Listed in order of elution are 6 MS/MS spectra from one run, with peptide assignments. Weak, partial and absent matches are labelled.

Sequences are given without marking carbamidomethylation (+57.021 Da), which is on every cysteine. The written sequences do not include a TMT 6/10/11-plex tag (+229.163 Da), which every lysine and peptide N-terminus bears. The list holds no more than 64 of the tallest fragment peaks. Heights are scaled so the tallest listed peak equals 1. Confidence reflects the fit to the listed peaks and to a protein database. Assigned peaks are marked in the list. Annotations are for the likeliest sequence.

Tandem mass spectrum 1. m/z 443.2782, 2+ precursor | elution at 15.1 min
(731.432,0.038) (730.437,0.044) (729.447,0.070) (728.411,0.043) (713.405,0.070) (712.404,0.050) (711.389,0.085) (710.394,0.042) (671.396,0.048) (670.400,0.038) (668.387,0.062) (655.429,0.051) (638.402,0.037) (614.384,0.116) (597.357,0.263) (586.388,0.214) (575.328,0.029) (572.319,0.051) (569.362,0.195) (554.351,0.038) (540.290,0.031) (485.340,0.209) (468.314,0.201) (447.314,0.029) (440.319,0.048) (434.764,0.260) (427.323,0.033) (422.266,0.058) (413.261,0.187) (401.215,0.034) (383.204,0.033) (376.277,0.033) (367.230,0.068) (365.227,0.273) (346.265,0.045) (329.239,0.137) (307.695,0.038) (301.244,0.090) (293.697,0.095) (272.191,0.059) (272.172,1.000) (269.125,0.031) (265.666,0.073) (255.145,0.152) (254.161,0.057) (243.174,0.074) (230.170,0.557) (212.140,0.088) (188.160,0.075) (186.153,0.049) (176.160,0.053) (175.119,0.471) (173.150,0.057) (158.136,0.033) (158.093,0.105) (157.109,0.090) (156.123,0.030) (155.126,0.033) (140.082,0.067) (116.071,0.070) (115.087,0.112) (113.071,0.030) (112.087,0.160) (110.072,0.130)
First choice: none found
Observed mass: 884.542 Da

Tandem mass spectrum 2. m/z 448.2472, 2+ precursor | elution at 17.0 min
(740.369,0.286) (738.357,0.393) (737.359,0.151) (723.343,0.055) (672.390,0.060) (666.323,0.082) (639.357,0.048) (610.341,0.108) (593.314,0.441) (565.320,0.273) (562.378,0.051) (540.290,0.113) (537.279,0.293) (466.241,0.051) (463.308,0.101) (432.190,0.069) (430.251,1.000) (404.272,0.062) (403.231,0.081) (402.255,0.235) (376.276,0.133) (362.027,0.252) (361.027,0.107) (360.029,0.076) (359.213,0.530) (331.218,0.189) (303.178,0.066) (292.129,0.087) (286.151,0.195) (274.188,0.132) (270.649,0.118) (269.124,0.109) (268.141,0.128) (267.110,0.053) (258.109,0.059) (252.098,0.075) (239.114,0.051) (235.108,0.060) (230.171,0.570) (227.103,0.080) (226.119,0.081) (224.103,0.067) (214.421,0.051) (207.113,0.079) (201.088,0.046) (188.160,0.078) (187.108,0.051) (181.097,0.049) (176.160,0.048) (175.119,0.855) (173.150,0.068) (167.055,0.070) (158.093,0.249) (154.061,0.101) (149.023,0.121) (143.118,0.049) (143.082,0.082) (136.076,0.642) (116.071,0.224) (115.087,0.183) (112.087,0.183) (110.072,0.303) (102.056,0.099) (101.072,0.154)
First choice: unassigned
Observed mass: 894.480 Da

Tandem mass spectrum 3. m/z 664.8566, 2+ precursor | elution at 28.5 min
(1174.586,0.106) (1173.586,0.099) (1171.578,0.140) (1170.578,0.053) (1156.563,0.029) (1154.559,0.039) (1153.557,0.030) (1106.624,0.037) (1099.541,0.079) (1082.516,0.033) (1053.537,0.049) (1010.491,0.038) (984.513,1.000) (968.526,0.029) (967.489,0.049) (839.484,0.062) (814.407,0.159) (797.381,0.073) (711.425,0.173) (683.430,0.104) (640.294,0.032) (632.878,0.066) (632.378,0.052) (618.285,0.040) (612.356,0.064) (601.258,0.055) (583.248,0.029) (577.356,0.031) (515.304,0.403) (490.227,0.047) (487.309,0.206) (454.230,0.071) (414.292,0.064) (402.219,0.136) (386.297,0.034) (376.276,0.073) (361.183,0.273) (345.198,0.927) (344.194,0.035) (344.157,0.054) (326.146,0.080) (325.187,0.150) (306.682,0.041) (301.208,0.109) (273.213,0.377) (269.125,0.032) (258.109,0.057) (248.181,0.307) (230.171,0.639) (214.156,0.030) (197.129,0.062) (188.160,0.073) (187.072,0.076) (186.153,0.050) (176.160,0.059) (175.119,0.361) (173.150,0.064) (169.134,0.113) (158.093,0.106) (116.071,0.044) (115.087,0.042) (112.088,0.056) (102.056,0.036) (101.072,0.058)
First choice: none found
Observed mass: 1327.699 Da

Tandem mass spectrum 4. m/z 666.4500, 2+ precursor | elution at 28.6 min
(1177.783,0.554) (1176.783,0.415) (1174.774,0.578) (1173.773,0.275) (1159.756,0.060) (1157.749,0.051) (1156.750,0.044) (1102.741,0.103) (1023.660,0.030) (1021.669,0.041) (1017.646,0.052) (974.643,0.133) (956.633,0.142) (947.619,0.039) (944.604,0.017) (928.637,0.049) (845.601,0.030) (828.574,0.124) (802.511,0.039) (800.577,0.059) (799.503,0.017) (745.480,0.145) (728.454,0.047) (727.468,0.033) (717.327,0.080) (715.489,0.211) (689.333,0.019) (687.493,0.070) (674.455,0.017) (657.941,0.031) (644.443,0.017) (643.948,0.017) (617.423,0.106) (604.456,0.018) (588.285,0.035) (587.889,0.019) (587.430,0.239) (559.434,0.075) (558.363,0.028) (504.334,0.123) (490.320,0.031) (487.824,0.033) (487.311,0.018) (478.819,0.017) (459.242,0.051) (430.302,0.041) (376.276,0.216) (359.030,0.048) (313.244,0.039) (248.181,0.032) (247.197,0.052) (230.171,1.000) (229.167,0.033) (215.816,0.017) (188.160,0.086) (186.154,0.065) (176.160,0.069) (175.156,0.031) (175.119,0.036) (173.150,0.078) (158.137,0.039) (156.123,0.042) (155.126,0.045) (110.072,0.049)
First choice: unidentified
Observed mass: 1330.885 Da

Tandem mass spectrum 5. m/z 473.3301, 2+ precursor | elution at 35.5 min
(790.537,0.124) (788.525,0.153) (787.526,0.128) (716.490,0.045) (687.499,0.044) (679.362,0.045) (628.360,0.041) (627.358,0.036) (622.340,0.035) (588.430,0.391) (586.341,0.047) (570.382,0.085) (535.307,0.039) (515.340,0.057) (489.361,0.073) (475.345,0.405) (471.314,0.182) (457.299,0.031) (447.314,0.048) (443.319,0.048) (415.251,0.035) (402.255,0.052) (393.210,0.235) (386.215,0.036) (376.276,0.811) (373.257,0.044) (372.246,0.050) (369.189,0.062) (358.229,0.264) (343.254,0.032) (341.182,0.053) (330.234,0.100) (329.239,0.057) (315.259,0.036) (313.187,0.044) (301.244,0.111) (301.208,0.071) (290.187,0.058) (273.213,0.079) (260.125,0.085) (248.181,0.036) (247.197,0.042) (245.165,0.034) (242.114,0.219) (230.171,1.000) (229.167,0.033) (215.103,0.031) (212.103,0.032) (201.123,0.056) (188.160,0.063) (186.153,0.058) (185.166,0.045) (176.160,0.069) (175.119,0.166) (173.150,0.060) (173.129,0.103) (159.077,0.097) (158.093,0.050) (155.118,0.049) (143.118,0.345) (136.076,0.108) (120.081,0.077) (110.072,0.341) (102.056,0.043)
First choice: no peptide assigned
Observed mass: 944.646 Da

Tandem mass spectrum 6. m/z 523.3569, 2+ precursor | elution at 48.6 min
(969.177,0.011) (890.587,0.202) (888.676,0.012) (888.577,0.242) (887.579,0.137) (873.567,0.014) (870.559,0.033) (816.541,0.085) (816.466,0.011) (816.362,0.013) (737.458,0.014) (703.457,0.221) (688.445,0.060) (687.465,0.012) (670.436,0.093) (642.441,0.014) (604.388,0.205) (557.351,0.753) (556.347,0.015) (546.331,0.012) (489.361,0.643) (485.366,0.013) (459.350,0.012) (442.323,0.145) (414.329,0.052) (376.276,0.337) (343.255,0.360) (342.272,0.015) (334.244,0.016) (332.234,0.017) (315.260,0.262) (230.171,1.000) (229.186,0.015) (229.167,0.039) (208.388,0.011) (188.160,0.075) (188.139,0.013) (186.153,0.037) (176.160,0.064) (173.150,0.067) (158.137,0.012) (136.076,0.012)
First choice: no reliable match
Observed mass: 1044.699 Da

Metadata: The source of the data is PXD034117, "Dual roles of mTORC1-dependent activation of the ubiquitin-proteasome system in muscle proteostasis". Species sampled: Mus musculus. Recorded for this sample: material: skeletal muscle. Proteins were cut into peptides with trypsin. Recorded on Q Exactive HF.